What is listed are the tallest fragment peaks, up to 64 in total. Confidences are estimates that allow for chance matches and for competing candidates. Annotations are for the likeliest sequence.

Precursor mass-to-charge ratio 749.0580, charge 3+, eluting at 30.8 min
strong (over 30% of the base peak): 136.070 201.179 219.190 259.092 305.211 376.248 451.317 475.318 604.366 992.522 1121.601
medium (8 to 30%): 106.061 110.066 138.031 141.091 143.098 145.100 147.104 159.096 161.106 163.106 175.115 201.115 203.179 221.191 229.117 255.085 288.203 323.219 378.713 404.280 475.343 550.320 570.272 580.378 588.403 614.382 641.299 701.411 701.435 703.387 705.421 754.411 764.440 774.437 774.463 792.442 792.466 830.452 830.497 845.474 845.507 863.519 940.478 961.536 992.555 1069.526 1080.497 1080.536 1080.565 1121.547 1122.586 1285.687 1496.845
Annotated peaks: 451.317 = y1; 614.382 = y2; 701.411 = y3; 830.452 = y4; 376.248 = b1; 475.318 = b2; 604.366 = b3; 705.421 = b4; 792.442 = b5; 992.522 = b7; 1121.547 = b8; 774.437 = b5-H2O; 845.474 = b6-H2O; 305.211 = whole tag
Interpretation: [+304.2054]-AVETSAEEYMESYK[+304.2054] (confidence 99%)
Elemental formula: C84[13C]14H153N21[15N]2O34S | Precursor error: +19.6 ppm | Intensity explained: 31% | Bond coverage: 11 of 13 | From protein: GPN-loop GTPase (Ahy_B10g101013, A0A444WYD6) | Residues: 285-298 | Protein's organism: Arachis hypogaea | Precursor neutral mass: 2244.152 Da | Order not shown by the fragments: A6-E7, Y9-M10

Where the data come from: Source species: Arachis hypogaea. Conditions of this sample: run type: fraction series; material: shell; extract: high-pH reversed-phase peptide fraction; itraq channels: mixed treatment conditions. The protease here was trypsin. Acquisition instrument: TripleTOF 5600.